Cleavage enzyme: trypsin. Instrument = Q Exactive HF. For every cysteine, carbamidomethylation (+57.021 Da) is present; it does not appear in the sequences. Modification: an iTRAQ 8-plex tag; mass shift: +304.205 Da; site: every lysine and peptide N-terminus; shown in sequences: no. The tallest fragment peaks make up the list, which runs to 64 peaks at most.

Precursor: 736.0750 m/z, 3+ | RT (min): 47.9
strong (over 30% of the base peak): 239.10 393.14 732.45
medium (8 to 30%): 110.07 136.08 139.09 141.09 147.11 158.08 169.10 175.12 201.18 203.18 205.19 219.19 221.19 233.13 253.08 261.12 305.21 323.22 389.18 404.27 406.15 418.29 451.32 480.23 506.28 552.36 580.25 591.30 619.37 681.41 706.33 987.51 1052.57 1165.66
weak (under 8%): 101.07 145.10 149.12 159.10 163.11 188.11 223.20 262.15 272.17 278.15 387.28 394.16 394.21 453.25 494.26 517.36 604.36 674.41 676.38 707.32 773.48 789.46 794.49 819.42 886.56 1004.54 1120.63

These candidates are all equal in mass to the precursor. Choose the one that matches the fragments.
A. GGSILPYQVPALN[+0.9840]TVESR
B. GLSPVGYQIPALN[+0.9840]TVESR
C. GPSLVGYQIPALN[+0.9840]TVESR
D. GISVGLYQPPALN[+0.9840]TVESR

Pick A, GGSILPYQVPALN[+0.9840]TVESR.

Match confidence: secure, 99%
Marked peaks: 175.12 y1 +R; 262.15 y2 +S; 591.30 y5 +TVE; 706.33 y6 +N[+0.9840]; 819.42 y7 +L; 987.51 y9 +PA; 494.26 y9²⁺; 506.28 b3 +GGS; 619.37 b4 +I; 732.45 b5 +L; 1120.63 b8 +PYQ; 389.18 PYQ internal; 101.07 immonium Q; 136.08 immonium Y